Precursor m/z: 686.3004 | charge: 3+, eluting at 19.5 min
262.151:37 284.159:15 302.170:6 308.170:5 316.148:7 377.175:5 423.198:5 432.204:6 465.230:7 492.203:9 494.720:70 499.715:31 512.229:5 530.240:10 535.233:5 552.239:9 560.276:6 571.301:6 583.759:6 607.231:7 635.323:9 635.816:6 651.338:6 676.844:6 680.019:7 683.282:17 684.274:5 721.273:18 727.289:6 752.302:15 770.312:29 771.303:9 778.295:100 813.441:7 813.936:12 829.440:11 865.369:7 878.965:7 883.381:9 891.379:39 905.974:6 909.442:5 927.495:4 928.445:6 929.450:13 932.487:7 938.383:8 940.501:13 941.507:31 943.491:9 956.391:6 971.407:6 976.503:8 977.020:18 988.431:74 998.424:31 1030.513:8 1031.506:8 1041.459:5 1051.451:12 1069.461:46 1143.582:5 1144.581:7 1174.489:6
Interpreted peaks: 262.151 = y2 +SR, 377.175 = y3 +D, 492.203 = y4 +D, 607.231 = y5 +D, 721.273 = y6 +N, 778.295 = y7 +G, 891.379 = y8 +L, 988.431 = y9 +P, 494.720 = y9²⁺, 530.240 = y10²⁺ +A, 1174.489 = y11 +D, 308.170 = b3 +LGH, 423.198 = b4 +D, 552.239 = b5 +E, 683.282 = b6 +M, 770.312 = b7 +S, 998.424 = b9 +ID, 499.715 = b9²⁺, 1069.461 = b10 +A, 535.233 = b10²⁺, 583.759 = b11²⁺ +P, 971.407 = y9-NH3, 1041.459 = y10-H2O, 752.302 = b7-H2O, 1051.451 = b10-H2O, 316.148 = internal SID
Peptide: LGHDEMSIDAPLGNDDDSR - 99%
PTMs: none
Elemental formula: C82H129N25O35S
Error: -0.5 ppm
Explained intensity: 65%
Cleavages seen: 15 of 18
Observed mass: 2055.879 Da

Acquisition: Organism: Myxococcus xanthus. The peptides come from proteins digested with trypsin. The fragmentation method was HCD, and the measurements were made on Orbitrap Exploris 480.